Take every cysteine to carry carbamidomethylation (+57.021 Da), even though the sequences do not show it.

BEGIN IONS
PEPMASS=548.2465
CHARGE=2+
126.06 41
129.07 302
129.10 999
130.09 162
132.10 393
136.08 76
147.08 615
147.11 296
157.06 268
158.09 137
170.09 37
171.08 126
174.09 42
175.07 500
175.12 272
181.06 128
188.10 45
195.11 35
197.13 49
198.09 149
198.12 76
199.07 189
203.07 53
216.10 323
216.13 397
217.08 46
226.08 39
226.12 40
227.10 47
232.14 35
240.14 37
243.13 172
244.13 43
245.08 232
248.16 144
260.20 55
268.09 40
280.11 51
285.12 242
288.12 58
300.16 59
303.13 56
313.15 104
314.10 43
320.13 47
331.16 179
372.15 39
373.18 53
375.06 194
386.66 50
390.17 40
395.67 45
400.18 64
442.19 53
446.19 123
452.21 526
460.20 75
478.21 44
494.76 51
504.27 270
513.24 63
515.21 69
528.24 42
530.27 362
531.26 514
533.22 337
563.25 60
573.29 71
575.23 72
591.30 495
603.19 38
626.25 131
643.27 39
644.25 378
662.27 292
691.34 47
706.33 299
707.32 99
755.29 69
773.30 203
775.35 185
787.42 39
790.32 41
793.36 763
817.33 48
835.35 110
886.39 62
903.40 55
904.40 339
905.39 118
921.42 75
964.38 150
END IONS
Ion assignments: y(1) +L = 132.10, y(4) +KDE = 504.27, y(5) +S = 591.30, y(6) +D = 706.33, y(7) +S = 793.36, y(8) +Q = 921.42, b(2) +SS = 175.07, b(3) +Q = 303.13, b(4) +S = 390.17, b(8) = 835.35, b(9) +E = 964.38, y(2)-H2O = 243.13, y(5)-H2O = 573.29, y(7)-H2O = 775.35, y(8)-H2O = 903.40, y(8)-NH3 = 904.40, y(8)-H2O 2+ = 452.21, b(2)-H2O = 157.06, b(3)-H2O = 285.12, b(4)-H2O = 372.15, b(8)-H2O = 817.33, a(2) = 147.08, DSK-H2O internal = 313.15, DSK internal = 331.16, DSKD internal = 446.19, SKDE internal = 460.20
Candidates, best first:
#1 SSQSDSKDEL [0.99]
Molecular formula: C42H70N12O22
Precursor error: +5.2 ppm
Matched intensity: 42%
Backbone bonds with an ion: 7 of 9
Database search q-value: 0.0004
Observed mass: 1094.478 Da
Order taken from the database: K7-D8

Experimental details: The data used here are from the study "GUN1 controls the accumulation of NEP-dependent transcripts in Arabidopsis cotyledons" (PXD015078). The material is from Arabidopsis thaliana. The peptides come from proteins digested with trypsin. Analysis was carried out on Q Exactive.